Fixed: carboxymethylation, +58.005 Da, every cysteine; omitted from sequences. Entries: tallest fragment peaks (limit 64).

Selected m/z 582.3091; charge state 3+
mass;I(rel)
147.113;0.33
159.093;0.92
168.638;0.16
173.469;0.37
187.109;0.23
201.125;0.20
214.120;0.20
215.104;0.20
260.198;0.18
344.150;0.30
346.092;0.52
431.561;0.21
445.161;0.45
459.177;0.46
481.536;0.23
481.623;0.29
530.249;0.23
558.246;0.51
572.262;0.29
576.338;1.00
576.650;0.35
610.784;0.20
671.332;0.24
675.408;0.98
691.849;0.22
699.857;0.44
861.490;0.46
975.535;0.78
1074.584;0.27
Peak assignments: 147.113 (y1); 260.198 (y2); 576.338 (y5); 675.408 (y6); 861.490 (y7); 975.535 (y8); 215.104 (b2); 445.161 (b4); 558.246 (b5); 671.332 (b6); 187.109 (a2); 530.249 (a5); 214.120 (internal VN); 344.150 (internal DDI); 346.092 (internal N[Deamidated]DD); 459.177 (internal N[Deamidated]DDI); 159.093 (immonium W)
Proposed peptides:
1. VN[Deamidated]DDIIVNWVNTTLK | high
PTMs: deamidation on N2
Molecular formula: C78H125N19O26
Calculated mass: 1743.9043 Da
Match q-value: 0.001
Protein's organism: Mus musculus
Measured neutral mass: 1743.905 Da

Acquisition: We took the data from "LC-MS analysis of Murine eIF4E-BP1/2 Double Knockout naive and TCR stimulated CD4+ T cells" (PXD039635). The sample originates from Mus musculus. Conditions of this sample: material: CD4+ T cells. Protease: trypsin. Which instrument? Orbitrap Fusion.